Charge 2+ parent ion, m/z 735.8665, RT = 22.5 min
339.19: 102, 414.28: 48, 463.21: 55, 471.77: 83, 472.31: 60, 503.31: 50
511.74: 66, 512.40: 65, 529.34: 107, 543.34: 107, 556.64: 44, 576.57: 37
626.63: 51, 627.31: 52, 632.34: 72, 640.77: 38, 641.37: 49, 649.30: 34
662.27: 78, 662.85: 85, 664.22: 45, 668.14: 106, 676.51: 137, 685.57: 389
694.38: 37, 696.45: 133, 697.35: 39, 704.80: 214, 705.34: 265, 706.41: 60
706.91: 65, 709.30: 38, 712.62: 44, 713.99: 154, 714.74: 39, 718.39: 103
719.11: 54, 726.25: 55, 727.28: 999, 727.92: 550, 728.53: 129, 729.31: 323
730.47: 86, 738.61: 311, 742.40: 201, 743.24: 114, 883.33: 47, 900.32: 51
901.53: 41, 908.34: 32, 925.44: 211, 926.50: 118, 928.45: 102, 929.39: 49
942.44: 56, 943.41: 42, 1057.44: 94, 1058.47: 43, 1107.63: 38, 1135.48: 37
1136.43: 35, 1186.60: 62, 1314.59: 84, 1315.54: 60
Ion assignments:
mz,ion
529.34,y5+
685.57,y6+
742.40,y7+
928.45,y9+
1057.44,y10+
1186.60,y11+
1314.59,y12+
543.34,b4+
729.31,b6+
942.44,b8+
471.77,b8++
676.51,b12++
925.44,b8-NH3+
1135.48,b10-NH3+
727.28,p-H2O++
730.47,b6+ M+1
743.24,y7+ M+1
926.50,b8-NH3+ M+1
929.39,y9+ M+1
943.41,b8+ M+1
1058.47,y10+ M+1
1315.54,y12+ M+1
Rank 1: RQEEGEGRPLQAT, 99%
Elemental formula: C59H99N21O23
Matched intensity: 49%
Neutral mass: 1469.718 Da
Order taken from the database: G5-E6, P9-A12

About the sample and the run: Sample organism: Arabidopsis thaliana. Experimental condition: genotype: DCS5 overexpression (YFP tag); treatment: immunoprecipitation bait DCS5 (YFP tag). Enzymatic digestion was performed using trypsin. The instrument in this experiment was Orbitrap Fusion; ions were fragmented by HCD. Fragment m/z values are accurate only to about 0.5.